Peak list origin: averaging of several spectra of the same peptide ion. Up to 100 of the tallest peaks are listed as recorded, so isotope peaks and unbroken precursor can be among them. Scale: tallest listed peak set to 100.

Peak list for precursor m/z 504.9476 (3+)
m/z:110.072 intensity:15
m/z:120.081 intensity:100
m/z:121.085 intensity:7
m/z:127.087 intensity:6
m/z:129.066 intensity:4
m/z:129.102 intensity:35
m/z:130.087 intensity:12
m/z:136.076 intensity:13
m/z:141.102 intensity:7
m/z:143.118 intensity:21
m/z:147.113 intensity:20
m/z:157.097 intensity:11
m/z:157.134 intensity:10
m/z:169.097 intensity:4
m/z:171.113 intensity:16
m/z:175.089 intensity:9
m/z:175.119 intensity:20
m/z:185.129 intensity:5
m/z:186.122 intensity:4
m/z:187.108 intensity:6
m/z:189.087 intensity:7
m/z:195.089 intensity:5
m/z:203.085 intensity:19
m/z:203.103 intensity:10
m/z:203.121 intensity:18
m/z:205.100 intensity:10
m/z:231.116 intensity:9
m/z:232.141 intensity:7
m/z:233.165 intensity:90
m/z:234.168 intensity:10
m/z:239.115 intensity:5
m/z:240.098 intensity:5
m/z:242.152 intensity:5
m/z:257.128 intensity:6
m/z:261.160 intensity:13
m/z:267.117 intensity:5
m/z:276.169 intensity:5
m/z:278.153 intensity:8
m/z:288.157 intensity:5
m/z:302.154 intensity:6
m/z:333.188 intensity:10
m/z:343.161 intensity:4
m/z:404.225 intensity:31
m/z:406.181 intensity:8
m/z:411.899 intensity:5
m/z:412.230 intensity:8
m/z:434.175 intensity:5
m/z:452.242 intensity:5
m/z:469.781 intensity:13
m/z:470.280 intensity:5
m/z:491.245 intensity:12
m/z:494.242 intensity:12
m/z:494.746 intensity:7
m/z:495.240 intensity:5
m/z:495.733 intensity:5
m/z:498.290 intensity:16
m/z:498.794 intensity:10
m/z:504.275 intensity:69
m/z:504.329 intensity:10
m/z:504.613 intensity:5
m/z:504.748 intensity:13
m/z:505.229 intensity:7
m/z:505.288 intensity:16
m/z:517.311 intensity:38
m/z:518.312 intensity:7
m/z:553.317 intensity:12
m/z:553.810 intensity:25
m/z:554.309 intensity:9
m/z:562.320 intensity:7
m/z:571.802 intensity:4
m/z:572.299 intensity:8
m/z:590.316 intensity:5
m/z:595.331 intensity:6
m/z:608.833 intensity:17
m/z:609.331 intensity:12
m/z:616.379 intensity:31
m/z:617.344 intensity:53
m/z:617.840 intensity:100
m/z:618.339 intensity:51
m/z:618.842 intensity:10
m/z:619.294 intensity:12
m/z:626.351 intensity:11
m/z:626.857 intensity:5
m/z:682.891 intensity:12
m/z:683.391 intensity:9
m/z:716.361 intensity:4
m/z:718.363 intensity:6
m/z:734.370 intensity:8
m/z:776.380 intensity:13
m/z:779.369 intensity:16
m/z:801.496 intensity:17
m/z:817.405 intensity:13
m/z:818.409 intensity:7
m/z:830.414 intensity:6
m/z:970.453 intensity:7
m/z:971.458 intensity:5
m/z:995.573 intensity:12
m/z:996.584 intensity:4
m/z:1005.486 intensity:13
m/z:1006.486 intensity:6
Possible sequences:
1. FIQQGHK(+58.01)VIATGR - almost certain, 99%
Mods: carboxymethylation on K7; Molecular formula: C67H109N21O19; Monoisotopic mass: 1511.8209 Da; Bonds covered: 7 of 12; From protein: NADP-dependent 3-hydroxy acid dehydrogenase YdfG (ydfG, P39831); Position in protein: 20-32; Protein's organism: Escherichia coli; Residues the ladder does not order: F1-I2, Q3-K7
Labelled peaks: y1 (175.119), y2 (232.141), y3 (333.188), y4 (404.225), y5 (517.311), y6 (616.379), b2 (261.160), y10-H2O++ (553.810), y11-H2O++ (617.840), a2 (233.165), imm. H (110.072), imm. F (120.081), imm. F 13C (121.085), a2 13C (234.168), y5 13C (518.312), y10-H2O++ 13C (554.309), y11-H2O++ 13C (618.339), y11-H2O++ 13C2 (618.842)

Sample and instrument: Organism of origin: Escherichia coli. Fragmentation | HCD.